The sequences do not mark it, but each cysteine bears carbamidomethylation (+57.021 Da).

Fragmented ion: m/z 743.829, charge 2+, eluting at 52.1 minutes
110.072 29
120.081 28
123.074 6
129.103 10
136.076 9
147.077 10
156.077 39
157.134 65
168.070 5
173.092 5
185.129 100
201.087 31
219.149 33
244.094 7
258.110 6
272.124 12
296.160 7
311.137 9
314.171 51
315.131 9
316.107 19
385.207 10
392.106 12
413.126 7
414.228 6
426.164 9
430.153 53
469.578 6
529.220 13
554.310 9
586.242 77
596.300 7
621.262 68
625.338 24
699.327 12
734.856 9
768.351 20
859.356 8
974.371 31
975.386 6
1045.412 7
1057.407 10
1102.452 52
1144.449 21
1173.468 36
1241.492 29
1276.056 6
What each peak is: 156.08 is y1+ +H | 316.11 is y2+ +C | 430.15 is y3+ +N | 529.22 is y4+ +V | 586.24 is y5+ +G | 699.33 is y6+ +I | 859.36 is y7+ +C | 974.37 is y8+ +D | 1045.41 is y9+ +A | 1102.45 is y10+ +G | 1173.47 is y11+ +A | 185.13 is b2+ +LA | 314.17 is b3+ +E | 385.21 is b4+ +A | 413.13 is y3-NH3+ | 296.16 is b3-H2O+ | 157.13 is a2+ | 173.09 is int(AE-CO) | 201.09 is int(AE) | 244.09 is int(GAD) | 258.11 is int(EAG) | 272.12 is int(AEA) | 315.13 is int(AGAD) | 110.07 is imm H
Putative peptide: LAEAGADCIGVNCH
Match probability: 99%
Cleavages seen: 12 of 13 | Taxon: Nematostella vectensis | Precursor neutral mass: 1485.643 Da | Residues whose order the peaks leave open: L1-A2

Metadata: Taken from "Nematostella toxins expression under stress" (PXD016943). The sample was obtained from Nematostella vectensis. Recorded for this sample: material: whole polyps (3 females pooled); strain: North Carolina population; treatment: control (20 °C, normal conditions). The protein sample was treated with trypsin for digestion. How were the spectra acquired? On Q Exactive, using HCD.